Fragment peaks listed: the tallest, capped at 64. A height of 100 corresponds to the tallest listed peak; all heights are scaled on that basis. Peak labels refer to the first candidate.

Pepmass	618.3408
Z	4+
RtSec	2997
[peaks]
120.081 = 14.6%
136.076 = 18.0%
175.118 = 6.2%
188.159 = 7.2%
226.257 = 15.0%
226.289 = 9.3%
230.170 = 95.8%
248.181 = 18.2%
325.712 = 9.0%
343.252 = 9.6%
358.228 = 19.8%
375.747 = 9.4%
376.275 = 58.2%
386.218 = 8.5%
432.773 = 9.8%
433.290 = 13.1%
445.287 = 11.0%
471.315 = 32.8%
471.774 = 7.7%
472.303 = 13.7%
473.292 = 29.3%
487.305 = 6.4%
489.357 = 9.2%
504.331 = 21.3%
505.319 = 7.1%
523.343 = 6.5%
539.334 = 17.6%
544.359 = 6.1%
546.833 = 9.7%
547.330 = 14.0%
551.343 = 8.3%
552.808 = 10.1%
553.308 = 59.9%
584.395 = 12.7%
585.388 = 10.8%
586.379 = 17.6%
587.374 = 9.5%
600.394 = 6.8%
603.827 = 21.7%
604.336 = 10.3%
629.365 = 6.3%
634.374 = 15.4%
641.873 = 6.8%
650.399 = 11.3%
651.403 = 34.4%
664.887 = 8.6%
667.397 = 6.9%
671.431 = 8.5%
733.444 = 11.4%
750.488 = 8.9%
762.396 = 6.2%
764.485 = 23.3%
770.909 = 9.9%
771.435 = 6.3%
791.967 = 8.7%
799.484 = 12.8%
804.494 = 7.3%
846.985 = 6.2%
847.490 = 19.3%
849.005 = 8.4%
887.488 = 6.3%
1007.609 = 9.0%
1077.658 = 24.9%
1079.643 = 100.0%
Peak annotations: y1 +K[+229.1629] = 376.275, y2 +Y = 539.334, y3 +Q = 667.397, y6(2+) +K[+229.1629]EE = 641.873, y8(2+) +EE = 770.909, b1 +[+229.1629]-Q = 358.228, b2 +L = 471.315, b3 +L = 584.395, b4 +S = 671.431, b5 +Q = 799.484, y8-NH3(2+) = 762.396, imm(Y) = 136.076, intact tag = 230.170
Rank 1: [+229.1629]-QLLSQMEEK[+229.1629]EEQYK[+229.1629] - 99%
Modified residues: a TMT 6/10/11-plex tag on the N-terminus, a TMT 6/10/11-plex tag on K9 and a TMT 6/10/11-plex tag on K14
Explained intensity: 29%
Protein: Golgin subfamily A member 4 (GOLGA4, Q13439)
Residues: 1654-1667
Species: Homo sapiens
Order not fixed by the main ion series: K9-E11

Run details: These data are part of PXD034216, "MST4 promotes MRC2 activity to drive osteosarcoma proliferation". Biological source: Homo sapiens. Conditions of this sample: strain: SaOS-2; material: osteosarcoma cells; tmt mix: MST4 overexpression and empty vector control, three replicates each. Proteolysis: trypsin. Data were collected with HCD fragmentation on Orbitrap Fusion.